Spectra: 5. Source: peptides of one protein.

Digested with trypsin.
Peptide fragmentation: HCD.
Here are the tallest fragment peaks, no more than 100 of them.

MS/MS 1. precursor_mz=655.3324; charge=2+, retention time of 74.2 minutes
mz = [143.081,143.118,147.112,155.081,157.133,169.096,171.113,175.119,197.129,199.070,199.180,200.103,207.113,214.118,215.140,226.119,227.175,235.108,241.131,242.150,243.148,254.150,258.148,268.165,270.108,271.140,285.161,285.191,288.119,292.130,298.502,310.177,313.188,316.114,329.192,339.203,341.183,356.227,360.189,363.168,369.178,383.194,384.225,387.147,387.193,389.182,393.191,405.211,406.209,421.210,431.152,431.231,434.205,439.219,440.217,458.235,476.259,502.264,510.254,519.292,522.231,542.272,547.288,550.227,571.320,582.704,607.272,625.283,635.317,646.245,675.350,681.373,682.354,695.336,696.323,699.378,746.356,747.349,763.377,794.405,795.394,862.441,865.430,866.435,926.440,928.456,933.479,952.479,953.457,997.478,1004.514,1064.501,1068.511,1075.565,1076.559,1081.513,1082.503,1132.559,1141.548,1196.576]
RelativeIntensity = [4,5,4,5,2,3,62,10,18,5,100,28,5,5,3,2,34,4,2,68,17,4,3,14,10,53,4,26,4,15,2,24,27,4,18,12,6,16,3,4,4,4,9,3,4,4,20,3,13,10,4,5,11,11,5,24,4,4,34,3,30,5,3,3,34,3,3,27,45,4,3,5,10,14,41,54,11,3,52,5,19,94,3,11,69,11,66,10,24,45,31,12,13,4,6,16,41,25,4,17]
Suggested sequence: IGAAAYQLEAM(ox)R
Reliability: confident
Matched peaks:
* 862.441 = y7-CH4SO
* 926.440 = y7
* 242.150 = b3
* 933.479 = y8-CH4SO
* 171.113 = b2
* 699.378 = y6-CH4SO
* 271.140 = internal-GAAA
* 763.377 = y6
* 997.478 = y8
* 635.317 = y5
* 571.320 = y5-CH4SO
* 1004.514 = y9-CH4SO
* 522.231 = y4
* 200.103 = internal-GAA
* 313.188 = b4
* 285.191 = a4
* 458.235 = y4-CH4SO
* 393.191 = y3
* 329.192 = y3-CH4SO
* 1196.576 = y11
* 356.227 = a5
* 1068.511 = y9
* 434.205 = internal-AAYQ
* 746.356 = y6-NH3
* 175.119 = y1
* 384.225 = b5
* 143.118 = a2
* 214.118 = internal-AAA
* 363.168 = internal-AYQ
* 405.211 = internal-YQL
* 675.350 = b7
* 547.288 = b6
* 519.292 = a6
Likely interfering peptide: LIESAVANAEYK [z=2] - y1 147.112, b2 227.175, y2 310.177, y3 439.219, y4 510.254, y6 695.336, y7 794.405, y9 952.479, y10 1081.513

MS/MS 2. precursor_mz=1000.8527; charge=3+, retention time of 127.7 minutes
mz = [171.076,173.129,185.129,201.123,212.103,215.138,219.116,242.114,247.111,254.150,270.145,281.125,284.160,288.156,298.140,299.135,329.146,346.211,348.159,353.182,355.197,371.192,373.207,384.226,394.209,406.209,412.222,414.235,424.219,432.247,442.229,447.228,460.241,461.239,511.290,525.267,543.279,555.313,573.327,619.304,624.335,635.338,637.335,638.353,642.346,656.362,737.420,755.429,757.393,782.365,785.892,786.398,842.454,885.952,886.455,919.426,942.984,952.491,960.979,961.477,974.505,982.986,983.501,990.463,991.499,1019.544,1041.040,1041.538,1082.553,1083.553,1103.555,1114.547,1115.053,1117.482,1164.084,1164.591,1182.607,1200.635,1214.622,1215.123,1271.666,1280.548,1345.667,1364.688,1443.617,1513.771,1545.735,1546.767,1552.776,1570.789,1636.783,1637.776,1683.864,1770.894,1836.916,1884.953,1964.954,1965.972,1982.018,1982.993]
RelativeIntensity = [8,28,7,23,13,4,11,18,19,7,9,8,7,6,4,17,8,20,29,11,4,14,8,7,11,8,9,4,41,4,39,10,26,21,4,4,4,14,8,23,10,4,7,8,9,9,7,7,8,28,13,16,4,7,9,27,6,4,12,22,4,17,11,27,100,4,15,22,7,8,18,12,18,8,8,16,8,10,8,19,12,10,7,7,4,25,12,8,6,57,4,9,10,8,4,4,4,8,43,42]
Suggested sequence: SLSTAITVM(ox)VPNSLGPAELLAHYGTDAQK
Reliability: confident
Matched peaks:
* 991.499 = y19++
* 1570.789 = y15
* 1982.018 = y19
* 442.229 = b5-H2O
* 348.159 = internal-TVM(ox)
* 173.129 = a2
* 782.365 = y7
* 919.426 = y8
* 990.463 = y9
* 460.241 = b5
* 1513.771 = y14
* 619.304 = y6
* 201.123 = b2
* 1041.538 = y20++ M+1
* 461.239 = y4
* 346.211 = y3
* 247.111 = internal-VM(ox)
* 1215.123 = y23++ M+1
* 1115.053 = y21++ M+1
* 1103.555 = y10
* 982.986 = y19-NH3++
* 299.135 = internal-PNS
* 786.398 = y15++ M+1
* 1164.591 = y22++ M+1
* 1041.040 = y20++
* 371.192 = b4-H2O
* 555.313 = b6-H2O
* 785.892 = y15++
* 212.103 = internal-PN
* 1114.547 = y21++
* 219.116 = internal-VM(ox)-CO
* 1683.864 = y16
* 447.228 = internal-TVM(ox)V
* 412.222 = internal-PNSL
* 886.455 = y17++ M+1
* 656.362 = b7-H2O
* 270.145 = b3-H2O
* 1214.622 = y23++
* 1770.894 = y17
* 281.125 = internal-PNS-H2O
* 1164.084 = y22++
* 573.327 = b6
* 757.393 = y14++
* 1182.607 = b23-H2O++
* 373.207 = internal-LSTA
* 1965.972 = y19-NH3 M+1
* 1082.553 = y21-CH4SO++
* 755.429 = b8-H2O
* 185.129 = internal-AI
* 1345.667 = y12
* 885.952 = y17++
* 288.156 = b3
* 1552.776 = y15-H2O
* 942.984 = y18++
* 432.247 = a5
* 355.197 = internal-SLGP
* 298.140 = internal-PAE
* 1019.544 = b10
* 1884.953 = y18
* 543.279 = y10-H2O++
* 1964.954 = y19-NH3
* 215.138 = internal-IT
* 842.454 = y16++

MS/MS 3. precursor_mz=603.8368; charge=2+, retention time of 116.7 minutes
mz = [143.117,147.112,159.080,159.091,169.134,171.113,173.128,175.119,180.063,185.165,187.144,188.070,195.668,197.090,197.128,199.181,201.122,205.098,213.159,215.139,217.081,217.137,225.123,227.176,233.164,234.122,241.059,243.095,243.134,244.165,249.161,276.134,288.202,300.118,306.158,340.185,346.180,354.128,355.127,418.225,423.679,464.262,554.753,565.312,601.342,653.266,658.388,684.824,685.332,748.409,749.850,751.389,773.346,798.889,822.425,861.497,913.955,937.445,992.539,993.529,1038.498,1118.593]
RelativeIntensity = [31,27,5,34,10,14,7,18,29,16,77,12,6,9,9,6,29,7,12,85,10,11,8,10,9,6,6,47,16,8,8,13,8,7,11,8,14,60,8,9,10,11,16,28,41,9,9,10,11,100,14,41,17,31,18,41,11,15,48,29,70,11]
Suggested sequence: TLMIFGQGALR
Reliability: confident
Matched peaks:
* 748.409 = y7
* 215.139 = b2
* 187.144 = a2
* 992.539 = y9
* 861.497 = y8
* 601.342 = y6
* 175.119 = y1
* 346.180 = b3
* 197.128 = b2-H2O
* 288.202 = y2

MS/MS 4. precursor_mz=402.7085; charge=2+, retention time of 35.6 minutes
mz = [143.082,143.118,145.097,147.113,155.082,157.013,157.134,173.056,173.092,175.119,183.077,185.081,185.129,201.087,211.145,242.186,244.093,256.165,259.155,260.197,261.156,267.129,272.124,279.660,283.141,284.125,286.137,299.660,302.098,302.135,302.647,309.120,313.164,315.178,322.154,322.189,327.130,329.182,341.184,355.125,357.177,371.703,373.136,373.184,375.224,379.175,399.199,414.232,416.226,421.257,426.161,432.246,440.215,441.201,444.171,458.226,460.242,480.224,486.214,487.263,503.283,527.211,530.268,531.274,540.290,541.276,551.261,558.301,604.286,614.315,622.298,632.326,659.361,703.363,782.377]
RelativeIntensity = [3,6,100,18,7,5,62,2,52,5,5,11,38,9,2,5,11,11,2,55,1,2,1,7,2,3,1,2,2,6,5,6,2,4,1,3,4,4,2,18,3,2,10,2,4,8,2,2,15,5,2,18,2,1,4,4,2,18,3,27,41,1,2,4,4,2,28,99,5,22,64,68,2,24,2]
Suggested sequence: TAEAGDLK
Reliability: confident
Matched peaks:
* 145.097 = a2
* 632.326 = y6
* 260.197 = y2
* 173.092 = b2
* 503.283 = y5
* 703.363 = y7
* 614.315 = y6-H2O
* 432.246 = y4
* 147.113 = y1
* 244.093 = internal-AGD
* 373.136 = internal-EAGD
* 201.087 = internal-AE
* 155.082 = b2-H2O
* 302.135 = b3
* 242.186 = y2-H2O
* 183.077 = internal-AE-H2O
* 375.224 = y3
* 357.177 = internal-AGDL
* 284.125 = b3-H2O
* 173.056 = internal-GD
* 414.232 = y4-H2O
* 527.211 = b6-H2O
* 272.124 = internal-AEA

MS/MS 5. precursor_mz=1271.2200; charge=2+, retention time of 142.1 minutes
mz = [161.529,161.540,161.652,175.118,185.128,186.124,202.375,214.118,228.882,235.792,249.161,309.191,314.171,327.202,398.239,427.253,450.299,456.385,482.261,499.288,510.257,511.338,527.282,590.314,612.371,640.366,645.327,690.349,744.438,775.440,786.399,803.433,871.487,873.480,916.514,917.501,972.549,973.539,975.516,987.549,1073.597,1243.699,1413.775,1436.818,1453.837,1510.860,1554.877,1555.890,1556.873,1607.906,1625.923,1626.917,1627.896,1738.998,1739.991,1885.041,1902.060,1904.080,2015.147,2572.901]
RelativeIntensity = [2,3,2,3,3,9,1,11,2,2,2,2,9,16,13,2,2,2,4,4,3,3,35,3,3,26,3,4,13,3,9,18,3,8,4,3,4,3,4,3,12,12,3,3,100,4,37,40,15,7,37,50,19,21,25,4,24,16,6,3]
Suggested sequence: NVLAEIYIATPIGITVEGANILTR
Reliability: confident
Matched peaks:
* 1453.837 = y14
* 1626.917 = y16 M+1
* 1555.890 = y15 M+1
* 1625.923 = y16
* 1554.877 = y15
* 527.282 = b5
* 640.366 = b6
* 1739.991 = y17 M+1
* 1902.060 = y18
* 1738.998 = y17
* 803.433 = b7
* 327.202 = b3
* 398.239 = b4
* 744.438 = y7
* 1243.699 = y12
* 1073.597 = y10
* 214.118 = b2
* 786.399 = b7-NH3
* 186.124 = a2
* 314.171 = internal-LAE
* 873.480 = y8
* 1607.906 = y16-H2O
* 2015.147 = y19
* 972.549 = y9
* 1885.041 = y18-NH3
* 499.288 = a5
* 916.514 = b8
* 175.118 = y1
* 1436.818 = y14-NH3
* 987.549 = b9
* 510.257 = b5-NH3
* 612.371 = a6
* 185.128 = internal-LA
* 427.253 = internal-LAEI
* 309.191 = b3-H2O

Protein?
Acyl-coenzyme A dehydrogenase (B9G79_08260, A0A1Z3N7Y6, Bdellovibrio bacteriovorus).

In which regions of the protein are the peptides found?
SLSTAITVMVPNSLGPAELLAHYGTDAQK (205-233), IGAAAYQLEAMR (429-440), NVLAEIYIATPIGITVEGANILTR (490-513), TLMIFGQGALR (514-524), TAEAGDLK (535-542).

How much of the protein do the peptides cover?
The covered part amounts to 84 of 816 residues (10%).